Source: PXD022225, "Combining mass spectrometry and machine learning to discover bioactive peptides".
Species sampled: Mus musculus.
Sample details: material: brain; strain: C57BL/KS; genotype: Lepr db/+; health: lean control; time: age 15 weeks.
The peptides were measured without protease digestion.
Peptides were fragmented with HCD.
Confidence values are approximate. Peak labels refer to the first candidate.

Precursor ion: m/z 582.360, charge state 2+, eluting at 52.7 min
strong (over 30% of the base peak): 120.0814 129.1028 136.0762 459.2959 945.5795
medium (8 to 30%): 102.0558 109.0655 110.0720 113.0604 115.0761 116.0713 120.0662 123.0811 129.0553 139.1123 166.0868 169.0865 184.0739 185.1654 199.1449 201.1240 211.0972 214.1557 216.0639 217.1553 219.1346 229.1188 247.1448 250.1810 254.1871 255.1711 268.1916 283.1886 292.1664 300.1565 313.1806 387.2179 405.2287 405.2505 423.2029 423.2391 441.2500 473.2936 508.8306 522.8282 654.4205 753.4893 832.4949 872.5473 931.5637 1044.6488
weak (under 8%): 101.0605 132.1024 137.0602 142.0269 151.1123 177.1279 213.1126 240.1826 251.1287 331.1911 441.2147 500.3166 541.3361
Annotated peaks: {"y1 +T": 120.0662, "y2 +V": 219.1346, "y8": 872.5473, "b2 +YK": 292.1664, "b3 +L": 405.2505, "b7": 832.4949, "b8 +I": 945.5795, "b8^2+": 473.2936, "b9 +V": 1044.6488, "b9^2+": 522.8282, "y1-18": 102.0558, "y2-18": 201.1240, "LGE internal": 300.1565, "Imm-Y": 136.0762}
Best candidate: YKLKLGEIVT
Match confidence: 99%
Elemental formula: C55H94N12O15
Calculated mass: 1162.6962 Da
Bonds covered: 5 of 9
Neutral mass: 1162.705 Da
Residues the ladder does not order: Y1-K2, K4-E7